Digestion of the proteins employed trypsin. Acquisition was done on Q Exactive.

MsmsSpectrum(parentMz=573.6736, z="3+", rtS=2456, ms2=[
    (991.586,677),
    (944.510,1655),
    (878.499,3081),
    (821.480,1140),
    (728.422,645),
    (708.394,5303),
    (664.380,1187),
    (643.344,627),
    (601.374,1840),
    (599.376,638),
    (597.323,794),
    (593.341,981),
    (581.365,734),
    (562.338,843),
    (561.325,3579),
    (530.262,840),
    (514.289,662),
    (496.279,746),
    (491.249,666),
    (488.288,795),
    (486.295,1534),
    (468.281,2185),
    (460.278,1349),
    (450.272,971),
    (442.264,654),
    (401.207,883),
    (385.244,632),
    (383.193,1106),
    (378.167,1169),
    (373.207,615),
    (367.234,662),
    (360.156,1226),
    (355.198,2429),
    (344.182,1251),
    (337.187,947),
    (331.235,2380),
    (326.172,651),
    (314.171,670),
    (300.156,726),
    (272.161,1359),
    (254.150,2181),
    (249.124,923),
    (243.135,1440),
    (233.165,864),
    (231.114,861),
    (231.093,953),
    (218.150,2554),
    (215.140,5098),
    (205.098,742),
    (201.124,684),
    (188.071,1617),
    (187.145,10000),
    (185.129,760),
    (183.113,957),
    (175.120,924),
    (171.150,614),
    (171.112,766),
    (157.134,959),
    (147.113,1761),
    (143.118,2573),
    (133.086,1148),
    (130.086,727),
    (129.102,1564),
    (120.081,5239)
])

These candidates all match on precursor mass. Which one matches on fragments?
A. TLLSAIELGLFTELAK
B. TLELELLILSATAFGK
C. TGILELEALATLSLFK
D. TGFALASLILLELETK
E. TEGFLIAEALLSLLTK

Choice A, TLLSAIELGLFTELAK. Per candidate, the matched b and y ions number 13 for A, 3 for B, 4 for C, 1 for D and 2 for E.

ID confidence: almost certain, 99%
Ion assignments: 187.15 a2; 708.39 y6; 120.08 immonium F; 215.14 b2; 561.33 y5; 878.50 y8; 143.12 LG-CO internal; 218.15 y2; 331.24 y3; 468.28 b5-H2O; 147.11 y1; 129.10 y1-H2O; 486.30 b5; 243.14 IE internal; 272.16 y5-H2O++; 460.28 y4; 344.18 TEL internal; 360.16 FTE-H2O internal; 378.17 FTE internal; 821.48 y7; 157.13 AI-CO internal; 249.12 FT internal; 401.21 SAIE internal; 231.11 FT-H2O internal; 171.11 LG internal; 185.13 AI internal; 581.37 b6-H2O; 130.09 y1-NH3; 300.16 ELG internal; 201.12 y2-NH3; 991.59 y9; 314.17 AIE internal; 491.25 LFTE internal; 442.26 y4-H2O; 326.17 TEL-H2O internal; 728.42 b7; 599.38 b6; 385.24 LLSA internal